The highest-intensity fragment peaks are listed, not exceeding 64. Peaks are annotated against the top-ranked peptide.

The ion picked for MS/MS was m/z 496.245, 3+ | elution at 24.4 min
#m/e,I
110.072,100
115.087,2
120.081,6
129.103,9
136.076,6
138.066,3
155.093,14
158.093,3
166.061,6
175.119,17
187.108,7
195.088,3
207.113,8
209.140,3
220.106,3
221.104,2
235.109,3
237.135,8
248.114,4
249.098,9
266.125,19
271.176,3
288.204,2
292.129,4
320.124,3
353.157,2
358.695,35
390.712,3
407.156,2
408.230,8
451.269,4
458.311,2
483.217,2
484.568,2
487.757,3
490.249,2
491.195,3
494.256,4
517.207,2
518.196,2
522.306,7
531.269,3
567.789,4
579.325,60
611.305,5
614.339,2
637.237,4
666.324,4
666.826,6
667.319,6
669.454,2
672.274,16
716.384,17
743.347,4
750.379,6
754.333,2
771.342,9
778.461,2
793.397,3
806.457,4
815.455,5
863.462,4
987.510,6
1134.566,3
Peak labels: 175.119 [y1] | 288.204 [y2] | 451.269 [y3] | 522.306 [y4] | 579.325 [y5] | 716.384 [y6] | 358.695 [y6^2] | 815.455 [y7] | 408.230 [y7^2] | 987.510 [y9] | 494.256 [y9^2] | 1134.566 [y10] | 567.789 [y10^2] | 611.305 [y11^2] | 266.125 [b2] | 353.157 [b3] | 672.274 [b6] | 771.342 [b7] | 483.217 [b9^2] | 158.093 [y1-NH3] | 271.176 [y2-NH3] | 666.324 [y12-H2O^2] | 666.826 [y12-NH3^2] | 248.114 [b2-H2O] | 249.098 [b2-NH3] | 743.347 [a7] | 195.088 [int. HG] | 207.113 [int. SF-CO] | 209.140 [int. VH-CO] | 235.109 [int. SF] | 237.135 [int. VH] | 292.129 [int. SFG] | 320.124 [int. FGD] | 407.156 [int. SFGD] | 110.072 [imm(H)] | 120.081 [imm(F)] | 136.076 [imm(Y)]
Matches:
1. HQSFGDVHGAYIR	very strong, 99%
Bonds covered: 10 of 12
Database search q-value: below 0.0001
Taxon: Frankia alni
Measured neutral mass: 1485.713 Da

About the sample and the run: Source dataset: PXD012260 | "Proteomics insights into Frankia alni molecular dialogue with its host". Derived from Frankia alni ACN14a. The sample: strain: ACN14a. The digestion used trypsin. The measurements were made on Q Exactive.